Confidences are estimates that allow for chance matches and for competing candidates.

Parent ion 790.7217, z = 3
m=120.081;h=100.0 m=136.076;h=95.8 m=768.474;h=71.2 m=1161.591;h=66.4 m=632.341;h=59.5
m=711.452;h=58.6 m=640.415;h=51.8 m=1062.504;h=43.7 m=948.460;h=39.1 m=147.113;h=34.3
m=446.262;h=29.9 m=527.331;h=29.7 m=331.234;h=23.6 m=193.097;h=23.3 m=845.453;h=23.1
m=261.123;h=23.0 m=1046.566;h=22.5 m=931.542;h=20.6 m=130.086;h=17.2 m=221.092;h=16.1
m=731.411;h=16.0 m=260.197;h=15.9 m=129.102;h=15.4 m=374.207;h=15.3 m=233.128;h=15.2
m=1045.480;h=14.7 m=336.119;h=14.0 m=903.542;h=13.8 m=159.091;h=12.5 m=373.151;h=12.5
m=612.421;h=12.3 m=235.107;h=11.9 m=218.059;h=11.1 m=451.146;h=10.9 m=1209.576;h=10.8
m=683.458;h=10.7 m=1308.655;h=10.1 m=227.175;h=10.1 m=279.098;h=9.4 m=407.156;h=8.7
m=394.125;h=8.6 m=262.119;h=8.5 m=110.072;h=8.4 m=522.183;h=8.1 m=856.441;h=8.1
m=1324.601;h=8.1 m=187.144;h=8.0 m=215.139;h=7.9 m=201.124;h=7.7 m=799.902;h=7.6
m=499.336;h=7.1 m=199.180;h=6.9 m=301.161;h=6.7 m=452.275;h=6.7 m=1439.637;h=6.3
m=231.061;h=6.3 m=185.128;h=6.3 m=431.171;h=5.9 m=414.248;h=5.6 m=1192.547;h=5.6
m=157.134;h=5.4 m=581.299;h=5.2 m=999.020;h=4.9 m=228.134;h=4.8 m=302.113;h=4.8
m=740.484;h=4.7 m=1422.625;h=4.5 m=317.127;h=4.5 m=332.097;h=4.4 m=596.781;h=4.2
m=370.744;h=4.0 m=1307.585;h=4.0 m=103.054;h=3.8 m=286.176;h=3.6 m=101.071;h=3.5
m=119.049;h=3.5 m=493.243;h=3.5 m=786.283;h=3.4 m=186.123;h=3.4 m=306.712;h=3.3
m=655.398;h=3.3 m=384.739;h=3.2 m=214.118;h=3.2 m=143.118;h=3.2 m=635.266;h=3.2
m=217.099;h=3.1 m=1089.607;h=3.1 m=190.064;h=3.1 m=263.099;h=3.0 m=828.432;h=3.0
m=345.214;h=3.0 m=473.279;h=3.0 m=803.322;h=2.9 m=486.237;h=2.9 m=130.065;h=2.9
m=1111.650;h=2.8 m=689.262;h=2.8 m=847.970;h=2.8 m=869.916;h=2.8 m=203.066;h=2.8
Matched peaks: 120.081: imm F; 136.076: imm Y; 768.474: b8; 1161.591: b11; 632.341: y5; 711.452: b7; 640.415: b6; 1062.504: y9; 948.460: y8; 147.113: y1; 446.262: y4; 527.331: b5; 331.234: y3; 193.097: int. GY-CO; 845.453: y7; 1046.566: b10; 931.542: b9; 130.086: y1-NH3; 221.092: int. GY; 731.411: y6; 260.197: y2; 129.102: y1-H2O; 1045.480: y9-NH3; 336.119: int. GYD; 903.542: a9; 159.091: imm W; 373.151: int. WDA; 612.421: a6; 218.059: int. NC; 451.146: int. GYDD; 1209.576: y10; 683.458: a7; 1308.655: b12; 227.175: int. LL; 279.098: int. YD; 407.156: int. AGYD; 394.125: int. YDD; 262.119: int. FN; 1324.601: y11; 499.336: a5; 199.180: int. LL-CO; 301.161: b3; 1439.637: y12; 231.061: int. DD; 185.128: int. LA; 431.171: int. NCNV; 414.248: b4; 1192.547: y10-NH3; 157.134: int. LA-CO; 581.299: b11 2+; 302.113: int. WD; 740.484: a8; 317.127: int. CNV; 596.781: y10-NH3 2+; 1307.585: y11-NH3; 186.123: int. NV-CO; 384.739: b8 2+; 214.118: int. NV; 190.064: int. NC-CO; 828.432: y7-NH3; 486.237: int. WDAL; 869.916: b16 2+; 203.066: int. DD-CO
Candidate: SGRLLLAGYDDFNCNVWDALK
How sure: very high, 99%
Competing matches: n/a
Mods: none; Calculated mass: 2369.1474 Da; Protein's organism: Mus musculus; Residues the ladder does not order: S1-R3

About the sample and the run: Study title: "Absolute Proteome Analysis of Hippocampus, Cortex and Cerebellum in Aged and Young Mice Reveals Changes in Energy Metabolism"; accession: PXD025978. In terms of species, the sample is from Mus musculus. Sample conditions: strain: C57BL/10J; extract: SDS lysate, MED FASP LysC and trypsin digest. Proteins were cut into peptides with trypsin. Spectra from Q Exactive HF, fragmentation method HCD.